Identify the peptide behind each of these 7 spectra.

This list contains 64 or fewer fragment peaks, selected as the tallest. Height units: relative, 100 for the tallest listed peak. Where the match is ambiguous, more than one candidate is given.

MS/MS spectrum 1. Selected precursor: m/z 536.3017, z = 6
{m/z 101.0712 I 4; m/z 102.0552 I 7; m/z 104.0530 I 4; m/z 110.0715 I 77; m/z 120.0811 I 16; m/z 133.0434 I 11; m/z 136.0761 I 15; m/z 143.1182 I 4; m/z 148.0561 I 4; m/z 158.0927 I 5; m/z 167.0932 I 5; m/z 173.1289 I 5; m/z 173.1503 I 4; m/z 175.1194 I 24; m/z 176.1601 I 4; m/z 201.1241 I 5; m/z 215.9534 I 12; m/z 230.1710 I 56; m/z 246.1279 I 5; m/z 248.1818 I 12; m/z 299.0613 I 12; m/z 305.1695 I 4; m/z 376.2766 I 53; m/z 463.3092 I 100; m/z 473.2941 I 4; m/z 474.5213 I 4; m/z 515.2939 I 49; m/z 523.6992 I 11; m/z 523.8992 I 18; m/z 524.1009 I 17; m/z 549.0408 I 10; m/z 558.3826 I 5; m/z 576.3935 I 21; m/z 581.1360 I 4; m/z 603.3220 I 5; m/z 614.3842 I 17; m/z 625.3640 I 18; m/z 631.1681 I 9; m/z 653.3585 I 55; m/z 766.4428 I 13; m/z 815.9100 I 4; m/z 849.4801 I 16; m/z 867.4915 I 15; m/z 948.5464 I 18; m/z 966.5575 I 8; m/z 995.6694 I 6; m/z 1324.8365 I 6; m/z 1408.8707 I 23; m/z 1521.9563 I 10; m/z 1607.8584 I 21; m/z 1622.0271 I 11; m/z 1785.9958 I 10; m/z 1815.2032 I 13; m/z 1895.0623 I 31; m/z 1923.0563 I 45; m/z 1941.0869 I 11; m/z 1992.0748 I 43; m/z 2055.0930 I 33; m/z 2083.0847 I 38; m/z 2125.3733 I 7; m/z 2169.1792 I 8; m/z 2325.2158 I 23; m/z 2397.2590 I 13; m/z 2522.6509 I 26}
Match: [TMT6plex]-QGTHITVVSHSRPVGHC[Carbamidomethyl]LEAAAVLSK[TMT6plex], strong, 90%
Chemical formula: C134[13C]8H236N40[15N]2O40S
Species: Homo sapiens
Measured neutral mass: 3211.767 Da
Ions assigned:
  101.0712 imm Q
  102.0552 imm E
  110.0715 imm H
  133.0434 imm C(cam)
  173.1289 TV-CO internal
  201.1241 TV internal
  230.1710 intact tag
  376.2766 y1
  463.3092 y2
  558.3826 y3-H2O
  576.3935 y3
  625.3640 a4
  653.3585 b4
  766.4428 b5
  849.4801 b6-H2O
  867.4915 b6
  948.5464 b7-H2O
  966.5575 b7
  1785.9958 b15
  1895.0623 a16
  1923.0563 b16
  2055.0930 a17
  2083.0847 b17
  2325.2158 b19

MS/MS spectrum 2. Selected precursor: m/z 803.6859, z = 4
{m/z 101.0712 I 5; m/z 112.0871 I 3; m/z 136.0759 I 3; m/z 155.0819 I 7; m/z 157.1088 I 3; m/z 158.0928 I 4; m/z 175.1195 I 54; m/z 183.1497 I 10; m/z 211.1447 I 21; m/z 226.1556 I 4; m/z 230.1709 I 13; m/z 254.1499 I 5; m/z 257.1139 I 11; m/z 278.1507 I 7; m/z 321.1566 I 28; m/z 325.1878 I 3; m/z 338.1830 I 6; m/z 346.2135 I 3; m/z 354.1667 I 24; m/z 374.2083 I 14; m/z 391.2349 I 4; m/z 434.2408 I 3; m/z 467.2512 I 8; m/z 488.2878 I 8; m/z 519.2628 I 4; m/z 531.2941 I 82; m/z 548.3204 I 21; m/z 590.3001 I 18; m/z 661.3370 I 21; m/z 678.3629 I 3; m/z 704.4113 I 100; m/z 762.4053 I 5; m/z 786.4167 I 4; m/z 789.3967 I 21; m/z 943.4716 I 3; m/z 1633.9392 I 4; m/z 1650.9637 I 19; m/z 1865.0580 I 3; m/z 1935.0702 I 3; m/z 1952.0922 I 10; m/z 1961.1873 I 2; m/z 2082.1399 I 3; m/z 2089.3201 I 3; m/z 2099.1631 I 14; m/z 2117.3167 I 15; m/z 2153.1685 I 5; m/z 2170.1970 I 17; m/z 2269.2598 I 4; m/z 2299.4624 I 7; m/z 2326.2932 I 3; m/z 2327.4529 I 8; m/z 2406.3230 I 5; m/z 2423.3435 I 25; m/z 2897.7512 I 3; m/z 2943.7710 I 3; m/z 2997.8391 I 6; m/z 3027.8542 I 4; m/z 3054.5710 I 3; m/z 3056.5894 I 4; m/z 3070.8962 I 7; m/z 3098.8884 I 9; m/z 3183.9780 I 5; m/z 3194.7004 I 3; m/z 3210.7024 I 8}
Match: [TMT6plex]-DSSAAQPGVAFSVDNTIK[TMT6plex]RPNPAPGTR, strong, 90%
Chemical formula: C133[13C]8H229N39[15N]2O44
Species: Homo sapiens
Measured neutral mass: 3210.714 Da
Ions assigned:
  101.0712 imm Q
  112.0871 imm R-NH3
  157.1088 y1-H2O
  158.0928 y1-NH3
  175.1195 y1
  230.1709 intact tag
  254.1499 PGV internal
  325.1878 PGVA internal
  519.2628 b3
  590.3001 b4
  661.3370 b5
  789.3967 b6
  943.4716 b8
  1633.9392 y13-NH3
  1650.9637 y13
  1865.0580 y15
  1935.0702 y16-NH3
  1952.0922 y16
  2082.1399 y17-NH3
  2099.1631 y17
  2153.1685 y18-NH3
  2170.1970 y18
  2269.2598 y19
  2326.2932 y20
  2406.3230 y21-NH3
  2423.3435 y21

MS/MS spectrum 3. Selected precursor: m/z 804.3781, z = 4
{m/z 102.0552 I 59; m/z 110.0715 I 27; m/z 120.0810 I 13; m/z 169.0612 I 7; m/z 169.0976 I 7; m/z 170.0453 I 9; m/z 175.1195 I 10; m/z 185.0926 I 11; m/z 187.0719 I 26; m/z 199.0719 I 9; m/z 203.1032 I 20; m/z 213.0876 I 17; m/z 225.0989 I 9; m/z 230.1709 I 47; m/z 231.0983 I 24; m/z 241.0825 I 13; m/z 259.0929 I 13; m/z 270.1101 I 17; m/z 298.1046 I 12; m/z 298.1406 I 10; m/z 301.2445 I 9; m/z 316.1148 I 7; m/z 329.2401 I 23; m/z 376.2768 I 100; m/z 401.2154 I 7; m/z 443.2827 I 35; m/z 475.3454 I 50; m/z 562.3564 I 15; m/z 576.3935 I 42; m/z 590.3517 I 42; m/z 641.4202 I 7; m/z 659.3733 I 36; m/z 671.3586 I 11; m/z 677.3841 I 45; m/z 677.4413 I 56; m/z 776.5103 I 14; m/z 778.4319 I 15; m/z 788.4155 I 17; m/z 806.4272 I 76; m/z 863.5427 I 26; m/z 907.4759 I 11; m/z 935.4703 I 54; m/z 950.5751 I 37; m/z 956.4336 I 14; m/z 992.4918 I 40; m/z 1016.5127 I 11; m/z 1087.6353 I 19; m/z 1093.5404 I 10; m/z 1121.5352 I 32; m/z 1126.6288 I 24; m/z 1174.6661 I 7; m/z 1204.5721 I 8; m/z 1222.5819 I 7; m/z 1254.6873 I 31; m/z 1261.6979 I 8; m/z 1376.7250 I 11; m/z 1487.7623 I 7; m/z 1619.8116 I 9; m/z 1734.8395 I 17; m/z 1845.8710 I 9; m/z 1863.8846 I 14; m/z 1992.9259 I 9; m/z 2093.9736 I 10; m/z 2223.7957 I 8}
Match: [TMT6plex]-VNFSEEGETEEDDQDSSHSSVTTVK[TMT6plex], very strong, 99%
Chemical formula: C127[13C]8H210N32[15N]2O56
Species: Homo sapiens
Measured neutral mass: 3213.483 Da
Ions assigned:
  102.0552 imm E
  110.0715 imm H
  120.0810 imm F
  169.0612 EG-H2O internal
  185.0926 TT-H2O internal
  187.0719 EG internal
  203.1032 TT internal
  213.0876 ET-H2O internal
  225.0989 SH internal
  230.1709 intact tag
  231.0983 ET internal
  241.0825 EE-H2O internal
  259.0929 EE internal
  298.1046 EEG-H2O internal
  301.2445 a1
  316.1148 EEG internal
  329.2401 b1
  376.2768 y1
  443.2827 b2
  475.3454 y2
  562.3564 a3
  576.3935 y3
  590.3517 b3
  659.3733 b4-H2O
  677.3841 b4
  677.4413 y4
  776.5103 y5
  778.4319 a5
  788.4155 b5-H2O
  806.4272 b5
  863.5427 y6
  907.4759 a6
  935.4703 b6
  950.5751 y7
  992.4918 b7
  1087.6353 y8
  1093.5404 a8
  1121.5352 b8
  1174.6661 y9
  1204.5721 b9-H2O
  1222.5819 b9
  1261.6979 y10
  1376.7250 y11
  1487.7623 y12-NH3
  1619.8116 y13
  1734.8395 y14
  1845.8710 y15-H2O
  1863.8846 y15
  1992.9259 y16
  2093.9736 y17

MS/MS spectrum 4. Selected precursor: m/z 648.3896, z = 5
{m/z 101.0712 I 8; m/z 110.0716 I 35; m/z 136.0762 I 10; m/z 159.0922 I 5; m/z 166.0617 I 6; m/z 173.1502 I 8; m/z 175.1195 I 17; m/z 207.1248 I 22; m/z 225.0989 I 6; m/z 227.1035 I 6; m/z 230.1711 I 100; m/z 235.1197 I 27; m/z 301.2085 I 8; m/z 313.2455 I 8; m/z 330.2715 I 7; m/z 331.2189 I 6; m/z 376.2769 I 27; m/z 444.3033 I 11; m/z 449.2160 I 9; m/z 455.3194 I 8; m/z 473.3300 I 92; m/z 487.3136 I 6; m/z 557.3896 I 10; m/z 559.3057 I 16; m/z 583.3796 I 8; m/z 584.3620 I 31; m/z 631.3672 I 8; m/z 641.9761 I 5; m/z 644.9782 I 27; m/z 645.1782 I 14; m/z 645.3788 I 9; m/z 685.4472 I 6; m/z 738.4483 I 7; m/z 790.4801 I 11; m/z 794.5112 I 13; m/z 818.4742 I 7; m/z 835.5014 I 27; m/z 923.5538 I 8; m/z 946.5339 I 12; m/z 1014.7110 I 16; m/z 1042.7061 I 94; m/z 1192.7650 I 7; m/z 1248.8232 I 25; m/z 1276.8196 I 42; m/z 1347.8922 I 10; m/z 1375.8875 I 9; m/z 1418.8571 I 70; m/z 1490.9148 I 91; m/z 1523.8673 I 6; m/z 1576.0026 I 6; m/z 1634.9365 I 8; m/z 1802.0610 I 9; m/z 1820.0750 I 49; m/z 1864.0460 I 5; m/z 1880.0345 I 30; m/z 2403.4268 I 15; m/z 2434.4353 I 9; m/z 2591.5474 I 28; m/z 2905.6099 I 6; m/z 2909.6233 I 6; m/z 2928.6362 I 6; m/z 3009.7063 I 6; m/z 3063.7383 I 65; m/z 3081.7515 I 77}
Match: [TMT6plex]-TLLQK[TMT6plex]PHVDITDPEK[TMT6plex]PHQPK[TMT6plex], very strong, 99%
Chemical formula: C136[13C]16H249N33[15N]4O39
Species: Homo sapiens
Measured neutral mass: 3236.912 Da
Ions assigned:
  101.0712 imm Q
  110.0716 imm H
  207.1248 PH-CO internal
  227.1035 PE internal
  230.1711 intact tag
  235.1197 PH internal
  331.2189 b1
  376.2769 y1
  444.3033 b2
  449.2160 PHVD internal
  455.3194 y2-H2O
  473.3300 y2
  557.3896 b3
  583.3796 y3-H2O
  584.3620 y3-NH3
  685.4472 b4
  738.4483 y4
  818.4742 y5-NH3
  835.5014 y5
  946.5339 PEK[TMT6plex]PHQ internal
  1014.7110 a5
  1042.7061 b5
  1192.7650 y6
  1248.8232 a7
  1276.8196 b7
  1347.8922 a8
  1375.8875 b8
  1418.8571 y8
  1490.9148 b9
  1634.9365 y10
  1802.0610 b12-H2O
  1820.0750 b12
  2403.4268 b15

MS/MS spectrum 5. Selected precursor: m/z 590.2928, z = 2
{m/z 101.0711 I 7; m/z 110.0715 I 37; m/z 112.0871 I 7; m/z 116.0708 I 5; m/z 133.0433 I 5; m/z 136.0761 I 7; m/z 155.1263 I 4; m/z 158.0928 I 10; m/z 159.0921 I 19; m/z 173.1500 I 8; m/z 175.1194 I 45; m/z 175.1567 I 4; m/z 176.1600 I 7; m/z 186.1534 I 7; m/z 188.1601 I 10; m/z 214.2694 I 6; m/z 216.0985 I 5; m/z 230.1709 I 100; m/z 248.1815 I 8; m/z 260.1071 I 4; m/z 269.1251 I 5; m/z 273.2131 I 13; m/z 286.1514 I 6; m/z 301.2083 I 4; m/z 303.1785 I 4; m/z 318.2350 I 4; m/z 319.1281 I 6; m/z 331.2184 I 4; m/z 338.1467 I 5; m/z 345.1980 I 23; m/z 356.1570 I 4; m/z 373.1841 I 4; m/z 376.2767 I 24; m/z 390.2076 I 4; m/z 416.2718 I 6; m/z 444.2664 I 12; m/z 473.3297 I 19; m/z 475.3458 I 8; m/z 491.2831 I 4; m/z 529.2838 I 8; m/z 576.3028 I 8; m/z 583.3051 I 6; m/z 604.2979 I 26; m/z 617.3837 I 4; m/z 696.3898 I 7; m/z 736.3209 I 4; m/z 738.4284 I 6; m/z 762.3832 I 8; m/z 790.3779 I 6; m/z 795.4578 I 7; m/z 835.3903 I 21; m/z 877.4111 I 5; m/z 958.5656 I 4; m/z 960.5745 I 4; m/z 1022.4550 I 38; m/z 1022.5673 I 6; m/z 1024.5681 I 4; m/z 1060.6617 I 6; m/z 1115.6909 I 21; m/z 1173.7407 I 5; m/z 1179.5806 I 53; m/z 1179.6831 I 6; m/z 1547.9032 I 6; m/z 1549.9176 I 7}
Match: [TMT6plex]-DVC[Carbamidomethyl]WSQR, very strong, 99%
Chemical formula: C47[13C]4H79N14[15N]O15S
Species: Homo sapiens
Measured neutral mass: 1178.571 Da
Ions assigned:
  101.0711 imm Q
  112.0871 imm R-NH3
  133.0433 imm C(cam)
  158.0928 y1-NH3
  159.0921 imm W
  175.1194 y1
  230.1709 intact tag
  286.1514 y2-NH3
  303.1785 y2
  345.1980 b1
  373.1841 y3-NH3
  390.2076 y3
  416.2718 a2
  444.2664 b2
  576.3028 a3
  604.2979 b3
  736.3209 y5
  762.3832 a4
  790.3779 b4
  835.3903 y6
  877.4111 b5
  1179.5806 precursor

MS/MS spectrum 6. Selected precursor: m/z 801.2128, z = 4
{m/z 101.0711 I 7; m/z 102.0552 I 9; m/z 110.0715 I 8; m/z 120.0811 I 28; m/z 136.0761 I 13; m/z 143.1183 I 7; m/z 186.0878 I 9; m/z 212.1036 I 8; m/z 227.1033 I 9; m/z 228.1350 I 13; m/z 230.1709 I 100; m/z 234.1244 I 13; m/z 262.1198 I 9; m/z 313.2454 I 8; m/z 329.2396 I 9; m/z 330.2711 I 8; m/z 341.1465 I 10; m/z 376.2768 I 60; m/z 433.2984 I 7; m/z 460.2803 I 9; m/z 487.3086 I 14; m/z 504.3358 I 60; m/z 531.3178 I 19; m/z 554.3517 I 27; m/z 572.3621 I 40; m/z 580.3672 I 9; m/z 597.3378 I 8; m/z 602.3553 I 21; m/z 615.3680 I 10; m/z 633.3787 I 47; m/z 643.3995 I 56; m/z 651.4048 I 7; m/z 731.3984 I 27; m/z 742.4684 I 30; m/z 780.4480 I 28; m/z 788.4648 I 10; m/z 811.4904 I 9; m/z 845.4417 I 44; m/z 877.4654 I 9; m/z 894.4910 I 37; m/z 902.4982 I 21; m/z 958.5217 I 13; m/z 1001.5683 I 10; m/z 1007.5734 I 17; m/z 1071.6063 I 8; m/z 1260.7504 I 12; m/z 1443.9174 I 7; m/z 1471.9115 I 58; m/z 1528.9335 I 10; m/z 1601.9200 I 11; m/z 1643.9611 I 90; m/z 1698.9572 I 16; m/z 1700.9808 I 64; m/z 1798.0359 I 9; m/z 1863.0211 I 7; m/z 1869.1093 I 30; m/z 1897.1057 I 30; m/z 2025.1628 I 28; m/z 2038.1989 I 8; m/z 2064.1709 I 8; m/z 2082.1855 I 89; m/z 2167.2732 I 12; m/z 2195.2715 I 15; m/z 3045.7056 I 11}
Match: [Acetyl]-ATK[TMT6plex]AVC[Carbamidomethyl]VLK[TMT6plex]GDGPVQGIINFEQK[TMT6plex], very strong, 99%
Chemical formula: C135[13C]12H244N33[15N]3O40S
Species: Homo sapiens
Measured neutral mass: 3200.822 Da
Ions assigned:
  101.0711 imm Q
  102.0552 imm E
  120.0811 imm F
  186.0878 QG internal
  228.1350 VQ internal
  230.1709 intact tag
  234.1244 NF-CO internal
  262.1198 NF internal
  376.2768 y1
  487.3086 y2-NH3
  504.3358 y2
  554.3517 b3-H2O
  572.3621 b3
  615.3680 y3-H2O
  633.3787 y3
  643.3995 b4
  742.4684 b5
  780.4480 y4
  877.4654 y5-NH3
  894.4910 y5
  902.4982 b6
  1001.5683 b7
  1007.5734 y6
  1443.9174 a9
  1471.9115 b9
  1528.9335 b10
  1643.9611 b11
  1700.9808 b12
  1798.0359 b13
  1869.1093 a14
  1897.1057 b14
  2025.1628 b15
  2064.1709 b16-H2O
  2082.1855 b16
  2167.2732 a17
  2195.2715 b17

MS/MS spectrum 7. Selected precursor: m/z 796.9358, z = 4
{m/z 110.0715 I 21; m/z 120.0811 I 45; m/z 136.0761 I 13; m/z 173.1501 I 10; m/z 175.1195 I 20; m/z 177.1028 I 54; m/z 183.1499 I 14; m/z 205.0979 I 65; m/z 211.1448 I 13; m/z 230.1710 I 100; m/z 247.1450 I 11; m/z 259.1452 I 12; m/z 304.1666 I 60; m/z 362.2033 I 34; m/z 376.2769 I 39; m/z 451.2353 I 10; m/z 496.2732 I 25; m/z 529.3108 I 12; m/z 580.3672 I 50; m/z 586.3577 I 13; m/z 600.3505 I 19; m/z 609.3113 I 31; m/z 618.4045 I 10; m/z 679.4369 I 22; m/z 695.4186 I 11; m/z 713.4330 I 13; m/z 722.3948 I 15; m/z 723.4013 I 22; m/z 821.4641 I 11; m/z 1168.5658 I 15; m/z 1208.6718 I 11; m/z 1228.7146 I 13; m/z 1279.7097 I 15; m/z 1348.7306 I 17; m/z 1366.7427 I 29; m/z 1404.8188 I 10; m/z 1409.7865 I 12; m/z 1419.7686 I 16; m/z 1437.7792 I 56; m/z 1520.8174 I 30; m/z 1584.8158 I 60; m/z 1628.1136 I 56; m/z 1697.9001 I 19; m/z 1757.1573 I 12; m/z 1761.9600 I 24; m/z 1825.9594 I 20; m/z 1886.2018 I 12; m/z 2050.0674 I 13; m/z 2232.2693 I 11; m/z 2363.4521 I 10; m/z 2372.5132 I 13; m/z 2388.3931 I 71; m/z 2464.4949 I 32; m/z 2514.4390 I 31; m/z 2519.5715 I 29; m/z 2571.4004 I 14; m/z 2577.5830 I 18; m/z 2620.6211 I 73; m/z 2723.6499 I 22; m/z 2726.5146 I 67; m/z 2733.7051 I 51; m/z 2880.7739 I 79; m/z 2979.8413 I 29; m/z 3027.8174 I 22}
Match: [TMT6plex]-DSFK[TMT6plex]AGGSASAM[Oxidation]LQPLLDNQVGFK[TMT6plex], strong, 90%
Chemical formula: C133[13C]12H233N32[15N]3O42S
Species: Homo sapiens
Measured neutral mass: 3183.714 Da
Ions assigned:
  120.0811 imm F
  230.1710 intact tag
  304.1666 VGF internal
  376.2769 y1
  580.3672 y3
  679.4369 y4
  1208.6718 b8
  1279.7097 b9
  1348.7306 b10-H2O
  1366.7427 b10
  1409.7865 a11
  1419.7686 b11-H2O
  1437.7792 b11
  1520.8174 b12-CH4SO
  1584.8158 b12
  1697.9001 b13
  1761.9600 b14-CH4SO
  1825.9594 b14

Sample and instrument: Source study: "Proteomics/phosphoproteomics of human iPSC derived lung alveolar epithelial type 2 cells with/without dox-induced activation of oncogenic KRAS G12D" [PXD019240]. The origin of the sample is Homo sapiens. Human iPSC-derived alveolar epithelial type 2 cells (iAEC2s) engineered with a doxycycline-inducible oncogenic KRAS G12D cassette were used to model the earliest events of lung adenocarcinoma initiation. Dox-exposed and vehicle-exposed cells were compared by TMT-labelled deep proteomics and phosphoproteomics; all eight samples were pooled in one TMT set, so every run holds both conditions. Protease for the digest: trypsin. Data acquired on Q Exactive HF-X. Multiply charged fragments may be listed at their singly charged m/z, since the data were charge-deconvoluted.